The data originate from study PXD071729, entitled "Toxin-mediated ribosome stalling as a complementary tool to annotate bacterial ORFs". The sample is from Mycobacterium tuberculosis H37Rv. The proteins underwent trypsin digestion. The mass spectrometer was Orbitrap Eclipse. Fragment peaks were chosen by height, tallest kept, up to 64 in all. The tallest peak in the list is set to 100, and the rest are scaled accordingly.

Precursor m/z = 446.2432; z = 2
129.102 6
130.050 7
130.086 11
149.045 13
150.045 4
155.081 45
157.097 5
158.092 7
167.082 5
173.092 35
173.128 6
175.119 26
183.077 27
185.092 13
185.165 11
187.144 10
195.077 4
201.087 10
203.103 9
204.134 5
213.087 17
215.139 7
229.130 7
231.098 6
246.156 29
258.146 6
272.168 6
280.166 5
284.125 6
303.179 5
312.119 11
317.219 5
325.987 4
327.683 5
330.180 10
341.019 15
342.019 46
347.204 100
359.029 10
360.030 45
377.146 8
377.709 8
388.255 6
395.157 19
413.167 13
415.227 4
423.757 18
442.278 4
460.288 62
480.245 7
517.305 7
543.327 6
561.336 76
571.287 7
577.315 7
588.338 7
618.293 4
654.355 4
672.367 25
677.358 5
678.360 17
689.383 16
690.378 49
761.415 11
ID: TTTAEALGK 0.90
Mods: none
Chemical formula: C37H66N10O15
Theoretical neutral mass: 890.4709 Da
Mass error: +1.0 ppm
Bonds covered: 5 of 8
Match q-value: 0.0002
Source protein: ESX-2 secretion system protein EccA2 (eccA2, P9WPH7)
Protein positions: 380-388
Precursor neutral mass: 890.472 Da
Order taken from the database: A4-E5, G8-K9
Assigned peaks: {"y7": 689.383, "b2-H2O": 185.092, "y1-NH3": 130.086, "b2": 203.103, "y6": 588.338, "y4": 388.255, "y1-H2O": 129.102, "y2": 204.134, "y3": 317.219}
Another precursor seems to contribute: EAETLTAR, charge 2, m/z 445.73; its peaks: y1 175.119, b2 201.087, y2 246.156, y3 347.204, y4 460.288, y5 561.336, y6 690.378, y7 761.415